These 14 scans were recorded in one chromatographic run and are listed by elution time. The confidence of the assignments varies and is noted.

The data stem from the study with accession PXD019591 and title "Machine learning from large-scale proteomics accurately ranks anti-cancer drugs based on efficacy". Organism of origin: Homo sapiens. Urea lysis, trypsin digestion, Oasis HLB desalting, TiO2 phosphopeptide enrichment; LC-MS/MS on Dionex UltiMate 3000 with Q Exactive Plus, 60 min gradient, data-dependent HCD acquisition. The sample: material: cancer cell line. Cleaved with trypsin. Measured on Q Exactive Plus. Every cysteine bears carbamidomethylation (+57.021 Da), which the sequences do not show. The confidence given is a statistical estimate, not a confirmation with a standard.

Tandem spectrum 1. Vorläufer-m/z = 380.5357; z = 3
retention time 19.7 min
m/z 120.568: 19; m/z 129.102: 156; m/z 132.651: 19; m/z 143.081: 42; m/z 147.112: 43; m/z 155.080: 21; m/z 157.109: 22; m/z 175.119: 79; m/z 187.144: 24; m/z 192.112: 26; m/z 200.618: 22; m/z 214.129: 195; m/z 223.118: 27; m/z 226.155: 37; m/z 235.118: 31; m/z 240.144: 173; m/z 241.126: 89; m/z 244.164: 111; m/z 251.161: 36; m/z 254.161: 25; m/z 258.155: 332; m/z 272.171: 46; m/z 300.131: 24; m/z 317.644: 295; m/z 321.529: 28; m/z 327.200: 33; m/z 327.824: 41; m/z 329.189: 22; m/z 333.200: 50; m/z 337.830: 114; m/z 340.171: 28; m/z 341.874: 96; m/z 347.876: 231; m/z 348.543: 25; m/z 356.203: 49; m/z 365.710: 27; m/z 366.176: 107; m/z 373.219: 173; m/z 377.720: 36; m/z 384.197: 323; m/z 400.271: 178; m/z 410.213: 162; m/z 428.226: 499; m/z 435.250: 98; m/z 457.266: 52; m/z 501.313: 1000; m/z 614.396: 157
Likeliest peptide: RTS[Phospho]TLTRPK (60%) or RTST[Phospho]LTRPK (30%) or RT[Phospho]STLTRPK (5%)
The fragments leave the site open.
Annotation (first sequence):
y1	147.112
y2	244.164
y4	501.313
y4++	251.161
y5	614.396
b2	258.155
y1-H2O	129.102
y2-H2O	226.155
b2-H2O	240.144
b2-NH3	241.126
b4-H3PO4	428.226
p-H3PO4+++	347.876
internal RP	254.161

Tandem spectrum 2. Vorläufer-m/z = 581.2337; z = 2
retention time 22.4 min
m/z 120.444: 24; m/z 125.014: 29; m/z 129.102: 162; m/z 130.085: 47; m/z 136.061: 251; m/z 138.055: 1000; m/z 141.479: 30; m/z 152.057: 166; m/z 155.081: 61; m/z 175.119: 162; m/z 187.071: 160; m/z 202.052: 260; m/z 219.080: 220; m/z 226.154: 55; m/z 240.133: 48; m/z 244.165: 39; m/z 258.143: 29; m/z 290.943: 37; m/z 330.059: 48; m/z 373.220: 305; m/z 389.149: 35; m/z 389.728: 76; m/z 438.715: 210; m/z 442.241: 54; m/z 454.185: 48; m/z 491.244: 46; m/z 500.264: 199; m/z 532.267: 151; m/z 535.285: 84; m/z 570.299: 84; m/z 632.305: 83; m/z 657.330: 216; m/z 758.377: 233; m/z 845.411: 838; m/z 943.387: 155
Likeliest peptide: AM[Oxidation]STSQS[Phospho]PTR (98%)
Monoisotopic mass: 1160.4533 Da; Explained intensity: 42%; Cleavages seen: 3 of 9
Annotation:
y1	175.119
y3	373.220
y8	943.387
b2	219.080
y4-H3PO4	442.241
y5-H3PO4	570.299
y6-H3PO4	657.330
y7-H3PO4	758.377
y8-H3PO4	845.411
b2-CH4SO	155.081
b4-H2O	389.149

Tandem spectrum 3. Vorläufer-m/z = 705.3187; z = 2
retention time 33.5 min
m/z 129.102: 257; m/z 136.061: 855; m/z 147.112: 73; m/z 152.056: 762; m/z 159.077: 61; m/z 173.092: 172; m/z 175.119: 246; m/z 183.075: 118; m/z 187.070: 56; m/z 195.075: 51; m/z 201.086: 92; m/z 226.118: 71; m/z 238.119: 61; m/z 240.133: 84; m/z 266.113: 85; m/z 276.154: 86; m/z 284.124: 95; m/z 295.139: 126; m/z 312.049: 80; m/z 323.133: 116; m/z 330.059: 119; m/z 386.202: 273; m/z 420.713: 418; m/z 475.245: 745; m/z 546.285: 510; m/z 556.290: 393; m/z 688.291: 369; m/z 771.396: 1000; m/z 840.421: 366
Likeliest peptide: EATGLS[Phospho]PQAAQEK (99%)
Monoisotopic mass: 1408.6235 Da; Explained intensity: 61%; Cleavages seen: 6 of 12
Annotation:
y1	147.112
y2	276.154
y4	475.245
y5	546.285
y7	771.396
y7++	386.202
b2	201.086
y1-H2O	129.102
y8-H3PO4	840.421
y8-H3PO4++	420.713
y11-H3PO4++	556.290
b2-H2O	183.075
b3-H2O	284.124
a2	173.092
internal TG	159.077
internal PQ	226.118

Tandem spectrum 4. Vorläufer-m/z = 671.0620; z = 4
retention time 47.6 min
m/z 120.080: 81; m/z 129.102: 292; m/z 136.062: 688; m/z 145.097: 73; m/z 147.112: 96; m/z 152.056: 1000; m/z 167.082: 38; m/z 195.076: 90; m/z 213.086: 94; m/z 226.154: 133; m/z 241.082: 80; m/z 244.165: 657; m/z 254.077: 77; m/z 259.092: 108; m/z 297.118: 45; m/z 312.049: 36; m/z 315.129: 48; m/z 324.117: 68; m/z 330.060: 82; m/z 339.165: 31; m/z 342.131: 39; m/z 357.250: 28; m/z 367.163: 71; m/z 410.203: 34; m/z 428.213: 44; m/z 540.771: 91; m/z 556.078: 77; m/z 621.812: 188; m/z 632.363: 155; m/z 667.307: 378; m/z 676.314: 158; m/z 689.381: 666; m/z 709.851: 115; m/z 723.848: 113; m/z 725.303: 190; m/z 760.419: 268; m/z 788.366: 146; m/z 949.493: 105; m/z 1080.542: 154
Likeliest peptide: KSFSKEELMS[Phospho]SDLEETAGSTSIPK (65%) or KSFSKEELMSS[Phospho]DLEETAGSTSIPK (25%)
The fragments leave the site open.
Annotation (first sequence):
y1	147.112
y2	244.165
y3	357.250
y6	632.363
y7	689.381
y8	760.419
b8	949.493
b9	1080.542
b9++	540.771
b12++	725.303
y1-H2O	129.102
y2-H2O	226.154
b7-NH3++	410.203
b12-H3PO4++	676.314
imm F	120.080

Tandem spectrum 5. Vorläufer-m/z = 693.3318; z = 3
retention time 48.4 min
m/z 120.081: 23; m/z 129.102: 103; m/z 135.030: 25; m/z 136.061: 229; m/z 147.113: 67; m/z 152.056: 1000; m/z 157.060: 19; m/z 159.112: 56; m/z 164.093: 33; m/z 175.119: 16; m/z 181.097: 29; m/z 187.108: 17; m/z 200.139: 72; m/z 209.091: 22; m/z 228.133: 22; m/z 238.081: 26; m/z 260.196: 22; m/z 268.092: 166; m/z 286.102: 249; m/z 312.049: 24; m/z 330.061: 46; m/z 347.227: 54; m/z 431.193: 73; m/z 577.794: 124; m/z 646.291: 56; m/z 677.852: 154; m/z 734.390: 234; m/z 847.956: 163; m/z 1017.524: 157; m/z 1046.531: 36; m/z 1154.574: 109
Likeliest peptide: SS[Phospho]ENILTVHEQANVESLK (60%) or S[Phospho]SENILTVHEQANVESLK (35%)
The fragments leave the site open.
Annotation (first sequence):
y1	147.113
y2	260.196
y3	347.227
y9	1017.524
y10	1154.574
y10++	577.794
y12++	677.852
y13++	734.390
y15++	847.956
y1-H2O	129.102
b2-H3PO4	157.060
b3-H3PO4	286.102

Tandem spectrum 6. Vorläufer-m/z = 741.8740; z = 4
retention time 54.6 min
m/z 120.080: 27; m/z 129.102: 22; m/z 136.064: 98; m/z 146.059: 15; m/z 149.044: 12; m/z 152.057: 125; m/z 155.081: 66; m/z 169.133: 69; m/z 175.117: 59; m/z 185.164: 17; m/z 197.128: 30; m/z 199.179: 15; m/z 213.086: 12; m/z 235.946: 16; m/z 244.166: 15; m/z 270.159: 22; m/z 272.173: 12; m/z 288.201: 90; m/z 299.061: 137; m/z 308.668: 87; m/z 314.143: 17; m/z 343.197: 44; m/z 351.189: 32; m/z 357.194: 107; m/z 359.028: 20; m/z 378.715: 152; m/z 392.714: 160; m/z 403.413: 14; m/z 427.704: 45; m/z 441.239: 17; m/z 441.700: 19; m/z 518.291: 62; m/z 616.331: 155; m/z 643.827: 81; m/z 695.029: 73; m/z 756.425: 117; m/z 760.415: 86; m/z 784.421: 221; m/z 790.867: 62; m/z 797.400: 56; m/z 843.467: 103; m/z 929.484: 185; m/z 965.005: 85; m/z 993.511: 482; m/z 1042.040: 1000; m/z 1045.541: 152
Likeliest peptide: GHRPVS[Phospho]PAPGASGLRPCLWQLETELR (90%)
Monoisotopic mass: 2963.4589 Da; Explained intensity: 69%; Cleavages seen: 9 of 25
Annotation:
y1	175.117
y2	288.201
y4	518.291
y6	760.415
y15++	929.484
y16++	965.005
y17++	993.511
y18++	1042.040
y18+++	695.029
b3	351.189
b8++	441.700
b6-H3PO4	616.331
b6-H3PO4++	308.668
b7-H3PO4++	357.194
b8-H3PO4	784.421
b8-H3PO4++	392.714
b9-H3PO4++	441.239
internal PG	155.081
internal PV-CO	169.133
internal PV	197.128

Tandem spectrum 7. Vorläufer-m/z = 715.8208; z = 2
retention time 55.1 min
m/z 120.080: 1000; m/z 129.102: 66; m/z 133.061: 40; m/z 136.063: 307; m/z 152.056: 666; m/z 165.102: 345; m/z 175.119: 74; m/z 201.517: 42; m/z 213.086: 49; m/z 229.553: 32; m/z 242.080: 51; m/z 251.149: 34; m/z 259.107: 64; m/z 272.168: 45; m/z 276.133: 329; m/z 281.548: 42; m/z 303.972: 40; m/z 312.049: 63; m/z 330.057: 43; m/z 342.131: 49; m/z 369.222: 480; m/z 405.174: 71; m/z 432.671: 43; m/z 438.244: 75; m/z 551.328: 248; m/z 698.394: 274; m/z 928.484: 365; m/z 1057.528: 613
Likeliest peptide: FQETEFLS[Phospho]PPR (99%)
Monoisotopic mass: 1429.6279 Da; Explained intensity: 66%; Cleavages seen: 5 of 10
Annotation:
y1	175.119
y2	272.168
y3	369.222
b2	276.133
b3	405.174
y4-H3PO4	438.244
y5-H3PO4	551.328
y6-H3PO4	698.394
y8-H3PO4	928.484
y9-H3PO4	1057.528
b2-NH3	259.107
imm F	120.080

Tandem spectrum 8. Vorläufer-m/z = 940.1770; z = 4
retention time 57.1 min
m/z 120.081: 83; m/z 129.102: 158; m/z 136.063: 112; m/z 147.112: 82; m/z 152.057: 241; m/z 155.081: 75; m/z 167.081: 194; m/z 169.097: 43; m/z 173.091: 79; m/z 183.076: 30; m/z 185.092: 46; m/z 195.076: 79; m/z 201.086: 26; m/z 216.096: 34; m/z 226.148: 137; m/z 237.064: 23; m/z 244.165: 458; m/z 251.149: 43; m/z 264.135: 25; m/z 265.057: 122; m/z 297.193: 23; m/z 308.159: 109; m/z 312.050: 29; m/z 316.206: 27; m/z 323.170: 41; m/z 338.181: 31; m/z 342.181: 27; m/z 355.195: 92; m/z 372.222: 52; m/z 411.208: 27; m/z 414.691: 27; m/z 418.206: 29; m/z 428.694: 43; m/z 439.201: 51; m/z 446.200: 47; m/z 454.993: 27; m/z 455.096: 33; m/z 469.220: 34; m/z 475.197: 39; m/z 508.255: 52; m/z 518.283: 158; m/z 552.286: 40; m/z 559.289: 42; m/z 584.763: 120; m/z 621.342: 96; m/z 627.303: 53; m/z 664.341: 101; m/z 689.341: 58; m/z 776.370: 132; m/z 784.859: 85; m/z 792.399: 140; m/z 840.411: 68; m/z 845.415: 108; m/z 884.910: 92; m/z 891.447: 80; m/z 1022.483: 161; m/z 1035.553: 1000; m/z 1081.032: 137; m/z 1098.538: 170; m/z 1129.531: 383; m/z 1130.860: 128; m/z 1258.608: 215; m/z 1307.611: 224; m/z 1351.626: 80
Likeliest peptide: EAPS[Phospho]PLMIHSPQMSQFQSLTHQS[Phospho]PPQQNVQPK (60%) or EAPS[Phospho]PLMIHSPQMSQFQSLT[Phospho]HQSPPQQNVQPK (10%) or EAPSPLMIHS[Phospho]PQMSQFQSLTHQS[Phospho]PPQQNVQPK (5%)
The fragments leave the site open.
Annotation (first sequence):
y1	147.112
y2	244.165
y3	372.222
y9	1035.553
y9++	518.283
y13++	784.859
y15++	884.910
y17++	1022.483
y23++	1351.626
b2	201.086
y1-H2O	129.102
y3-NH3	355.195
y19-H3PO4++	1081.032
b2-H2O	183.076
a2	173.091
internal SP-H2O	167.081
internal AP	169.097
internal SP	185.092
internal SQ	216.096
internal PS[Phospho]-CO	237.064
internal IH	251.149
internal PS[Phospho]	265.057
internal PPQ	323.170
internal IHS	338.181
internal PLM	342.181
internal MIHS	469.220
internal PS[Phospho]PL	475.197
internal PPQQNV	664.341
imm F	120.081

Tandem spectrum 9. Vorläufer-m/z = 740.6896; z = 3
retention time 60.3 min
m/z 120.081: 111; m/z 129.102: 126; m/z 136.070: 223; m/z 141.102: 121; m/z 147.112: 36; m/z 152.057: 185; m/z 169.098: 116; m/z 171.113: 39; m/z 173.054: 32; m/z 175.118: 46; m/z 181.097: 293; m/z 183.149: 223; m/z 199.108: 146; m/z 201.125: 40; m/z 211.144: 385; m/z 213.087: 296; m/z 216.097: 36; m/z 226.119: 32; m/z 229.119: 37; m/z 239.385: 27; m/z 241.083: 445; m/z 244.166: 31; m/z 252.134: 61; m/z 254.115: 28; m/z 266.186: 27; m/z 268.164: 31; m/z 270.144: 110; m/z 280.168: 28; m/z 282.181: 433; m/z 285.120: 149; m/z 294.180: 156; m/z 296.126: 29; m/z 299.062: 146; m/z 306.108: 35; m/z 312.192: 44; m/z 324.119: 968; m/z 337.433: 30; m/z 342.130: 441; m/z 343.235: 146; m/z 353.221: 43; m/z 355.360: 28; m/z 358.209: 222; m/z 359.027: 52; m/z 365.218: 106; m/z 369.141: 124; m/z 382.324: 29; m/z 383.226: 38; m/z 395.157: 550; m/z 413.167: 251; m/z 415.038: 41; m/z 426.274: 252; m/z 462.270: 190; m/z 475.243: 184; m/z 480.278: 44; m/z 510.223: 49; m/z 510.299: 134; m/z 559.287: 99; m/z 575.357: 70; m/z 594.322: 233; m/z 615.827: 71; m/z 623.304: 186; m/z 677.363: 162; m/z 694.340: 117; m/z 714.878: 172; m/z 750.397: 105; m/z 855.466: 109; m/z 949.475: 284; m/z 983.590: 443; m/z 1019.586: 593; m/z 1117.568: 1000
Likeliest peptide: [Acetyl]-S[Phospho]ETAPLAPTIPAPAEKT[Phospho]PVK (80%) or [Acetyl]-SET[Phospho]APLAPTIPAPAEKT[Phospho]PVK (20%)
The fragments leave the site open.
Annotation (first sequence):
y1	147.112
y3	343.235
y8	949.475
y8++	475.243
y10	1117.568
y10++	559.287
y11++	615.827
y13++	714.878
y14++	750.397
y16++	855.466
y17+++	594.322
y1-H2O	129.102
y4-H3PO4	426.274
y4-NH3++	254.115
y10-H3PO4	1019.586
y10-H3PO4++	510.299
b2-H3PO4	241.083
b3-H3PO4	342.130
b4-H3PO4	413.167
b5-H3PO4	510.223
b6-H3PO4	623.304
b7-H3PO4	694.340
internal TAP-H2O	252.134
internal TAP	270.144
internal APL	282.181
internal PTI-H2O	294.180
internal PTI	312.192
internal APLA	353.221
internal TAPL	383.226
internal PLAPT	480.278

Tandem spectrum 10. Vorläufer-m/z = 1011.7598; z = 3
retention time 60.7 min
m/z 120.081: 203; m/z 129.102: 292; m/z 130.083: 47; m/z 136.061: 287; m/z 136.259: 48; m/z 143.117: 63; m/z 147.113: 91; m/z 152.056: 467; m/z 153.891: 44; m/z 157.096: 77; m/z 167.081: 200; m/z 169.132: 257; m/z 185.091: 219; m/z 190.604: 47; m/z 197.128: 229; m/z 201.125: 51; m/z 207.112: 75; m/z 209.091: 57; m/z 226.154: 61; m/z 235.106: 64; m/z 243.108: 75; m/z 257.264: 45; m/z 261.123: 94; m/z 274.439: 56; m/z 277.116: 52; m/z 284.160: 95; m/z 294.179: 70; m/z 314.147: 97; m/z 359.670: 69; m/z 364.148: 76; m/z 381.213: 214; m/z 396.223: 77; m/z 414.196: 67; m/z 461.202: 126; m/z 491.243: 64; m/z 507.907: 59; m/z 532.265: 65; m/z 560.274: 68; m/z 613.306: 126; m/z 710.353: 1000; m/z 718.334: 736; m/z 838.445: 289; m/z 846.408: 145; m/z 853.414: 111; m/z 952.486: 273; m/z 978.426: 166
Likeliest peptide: VPSFESFEDDCSQS[Phospho]LCLNKPTMSFK (45%) or VPSFESFEDDCS[Phospho]QSLCLNKPTMSFK (25%) or VPSFES[Phospho]FEDDCSQSLCLNKPTMSFK (20%)
The fragments leave the site open.
Annotation (first sequence):
y1	147.113
y2	294.179
y3	381.213
y5	613.306
y6	710.353
y7	838.445
y8	952.486
b2	197.128
b3	284.160
b5	560.274
y1-H2O	129.102
a2	169.132
internal PS-CO	157.096
internal PS-H2O	167.081
internal PS	185.091
internal SF-CO	207.112
internal KP	226.154
internal SF	235.106
internal FE	277.116
internal SFE	364.148
internal PSFE	461.202
imm F	120.081

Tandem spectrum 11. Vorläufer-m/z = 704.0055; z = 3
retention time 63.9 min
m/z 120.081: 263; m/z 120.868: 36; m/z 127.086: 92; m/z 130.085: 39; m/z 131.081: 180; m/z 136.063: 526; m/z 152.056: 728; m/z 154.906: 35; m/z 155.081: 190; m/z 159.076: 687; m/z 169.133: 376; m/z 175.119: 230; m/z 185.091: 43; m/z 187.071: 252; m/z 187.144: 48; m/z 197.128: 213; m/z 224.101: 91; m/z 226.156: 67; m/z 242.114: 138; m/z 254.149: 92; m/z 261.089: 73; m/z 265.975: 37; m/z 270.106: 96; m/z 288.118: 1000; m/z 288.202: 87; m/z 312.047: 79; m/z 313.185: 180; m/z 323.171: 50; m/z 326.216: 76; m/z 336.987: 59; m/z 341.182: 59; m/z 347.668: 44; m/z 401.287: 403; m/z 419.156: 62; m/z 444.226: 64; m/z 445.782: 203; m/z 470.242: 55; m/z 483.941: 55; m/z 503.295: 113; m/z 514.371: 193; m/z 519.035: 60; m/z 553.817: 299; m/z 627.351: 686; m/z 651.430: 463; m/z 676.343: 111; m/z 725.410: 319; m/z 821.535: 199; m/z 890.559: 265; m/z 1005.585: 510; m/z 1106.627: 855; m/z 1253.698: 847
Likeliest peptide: TGEMSGPVFTDS[Phospho]GIHIILR (99%)
Monoisotopic mass: 2108.9966 Da; Explained intensity: 82%; Cleavages seen: 10 of 18
Annotation:
y1	175.119
y2	288.202
y3	401.287
y4	514.371
y5	651.430
y5++	326.216
y7	821.535
y11++	676.343
b2	159.076
b3	288.118
b4	419.156
y8-H3PO4	890.559
y8-H3PO4++	445.782
y9-H3PO4	1005.585
y9-H3PO4++	503.295
y10-H3PO4	1106.627
y10-H3PO4++	553.817
y11-H3PO4	1253.698
y11-H3PO4++	627.351
y13-H3PO4++	725.410
b3-H2O	270.106
a2	131.081
internal GP-CO	127.086
internal GP	155.081
internal PV-CO	169.133
internal GE	187.071
internal PV	197.128
internal SGP-H2O	224.101
internal SGP	242.114
internal GPV	254.149
internal EM	261.089
internal SGPV	341.182
imm F	120.081

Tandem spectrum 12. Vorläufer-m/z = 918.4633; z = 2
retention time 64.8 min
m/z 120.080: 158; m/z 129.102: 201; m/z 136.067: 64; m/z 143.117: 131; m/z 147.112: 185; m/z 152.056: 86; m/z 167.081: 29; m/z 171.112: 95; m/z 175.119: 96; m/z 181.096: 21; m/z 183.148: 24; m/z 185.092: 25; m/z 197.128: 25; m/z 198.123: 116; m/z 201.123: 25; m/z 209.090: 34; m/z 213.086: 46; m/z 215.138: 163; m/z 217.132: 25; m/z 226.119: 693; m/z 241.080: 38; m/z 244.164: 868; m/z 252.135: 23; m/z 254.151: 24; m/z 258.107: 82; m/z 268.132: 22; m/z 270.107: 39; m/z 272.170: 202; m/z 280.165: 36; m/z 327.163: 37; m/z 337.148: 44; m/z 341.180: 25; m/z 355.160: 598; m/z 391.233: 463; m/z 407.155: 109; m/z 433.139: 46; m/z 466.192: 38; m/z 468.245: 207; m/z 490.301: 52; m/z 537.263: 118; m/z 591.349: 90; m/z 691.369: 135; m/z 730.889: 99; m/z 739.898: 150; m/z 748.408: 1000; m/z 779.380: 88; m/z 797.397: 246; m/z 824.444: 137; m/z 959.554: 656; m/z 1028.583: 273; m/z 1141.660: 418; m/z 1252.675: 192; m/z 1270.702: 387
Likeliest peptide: LEPQELS[Phospho]PLSATVFPK (99%)
Monoisotopic mass: 1834.9118 Da; Explained intensity: 75%; Cleavages seen: 8 of 15
Annotation:
y1	147.112
y2	244.164
y3	391.233
y4	490.301
y5	591.349
y9	959.554
y14++	797.397
b4	468.245
y1-H2O	129.102
y10-H3PO4	1028.583
y11-H3PO4	1141.660
y12-H3PO4	1270.702
y14-H3PO4++	748.408
a2	215.138
internal PQ-CO	198.123
internal LS	201.123
internal PQ	226.119
internal QE	258.107
internal EPQ-H2O	337.148
internal EPQ	355.160
imm F	120.080

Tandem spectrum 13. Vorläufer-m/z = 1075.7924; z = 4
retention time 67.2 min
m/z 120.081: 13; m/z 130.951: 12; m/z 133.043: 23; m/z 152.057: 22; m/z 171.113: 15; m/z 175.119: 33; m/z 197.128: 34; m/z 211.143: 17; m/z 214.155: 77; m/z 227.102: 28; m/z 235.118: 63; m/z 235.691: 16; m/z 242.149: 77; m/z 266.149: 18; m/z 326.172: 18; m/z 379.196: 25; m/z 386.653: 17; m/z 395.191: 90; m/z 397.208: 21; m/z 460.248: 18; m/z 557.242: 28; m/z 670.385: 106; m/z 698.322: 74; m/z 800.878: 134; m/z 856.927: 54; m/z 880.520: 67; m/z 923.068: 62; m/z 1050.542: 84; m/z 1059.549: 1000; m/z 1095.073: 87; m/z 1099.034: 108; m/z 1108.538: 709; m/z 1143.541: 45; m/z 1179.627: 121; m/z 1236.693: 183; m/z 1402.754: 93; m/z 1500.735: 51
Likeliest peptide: QLTACPELPHNVQEILGLAPPAEPHSPS[Phospho]PTASPLPLSPTR (50%) or QLTACPELPHNVQEILGLAPPAEPHS[Phospho]PSPTASPLPLSPTR (5%)
The fragments leave the site open.
Annotation (first sequence):
y1	175.119
y4	460.248
y6	670.385
y8	880.520
y12	1236.693
y14	1500.735
y21++	1108.538
b2	242.149
y14-H3PO4	1402.754
y21-H3PO4++	1059.549
y22-H3PO4++	1095.073
b3-NH3	326.172
b4-NH3	397.208
b5-NH3	557.242
b14-NH3++	800.878
b15-H2O++	856.927
a2	214.155
internal LG	171.113
internal LP	211.143
internal PE	227.102
internal PH	235.118
internal APP	266.149
internal PPAE	395.191
imm C(cam)	133.043

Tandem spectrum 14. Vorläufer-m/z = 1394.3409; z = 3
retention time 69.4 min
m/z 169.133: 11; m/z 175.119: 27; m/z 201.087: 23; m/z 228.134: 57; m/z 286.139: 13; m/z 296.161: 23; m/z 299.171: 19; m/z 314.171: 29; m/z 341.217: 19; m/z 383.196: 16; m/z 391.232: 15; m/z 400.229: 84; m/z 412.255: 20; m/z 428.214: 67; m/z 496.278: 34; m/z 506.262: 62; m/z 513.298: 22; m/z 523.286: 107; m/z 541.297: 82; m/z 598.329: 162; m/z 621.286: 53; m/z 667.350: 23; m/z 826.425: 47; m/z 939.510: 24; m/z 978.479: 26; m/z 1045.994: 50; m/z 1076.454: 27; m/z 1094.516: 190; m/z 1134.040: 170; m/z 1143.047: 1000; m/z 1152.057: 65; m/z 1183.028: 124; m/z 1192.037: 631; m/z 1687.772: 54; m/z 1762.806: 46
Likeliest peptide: EALNIIGDISTSTVSTPVPPPVDDTWLQSASSHS[Phospho]PTPQR (75%) or EALNIIGDISTSTVSTPVPPPVDDTWLQSASS[Phospho]HSPTPQR (5%)
The fragments leave the site open.
Annotation (first sequence):
y1	175.119
y3	400.229
y5	598.329
y9	1076.454
y21++	1192.037
b2	201.087
b3	314.171
b4	428.214
b5	541.297
b8	826.425
b9	939.510
y6-H3PO4	667.350
y9-H3PO4	978.479
y19-H3PO4++	1045.994
y20-H3PO4++	1094.516
y21-H3PO4++	1143.047
y21-H2O++	1183.028
b3-H2O	296.161
b5-H2O	523.286
a5	513.298
internal LN	228.134
internal IGD	286.139
internal ALN	299.171
internal LNI	341.217
internal PVPP	391.232
internal ALNI	412.255
internal PPPVD	506.262
internal PPPVDD	621.286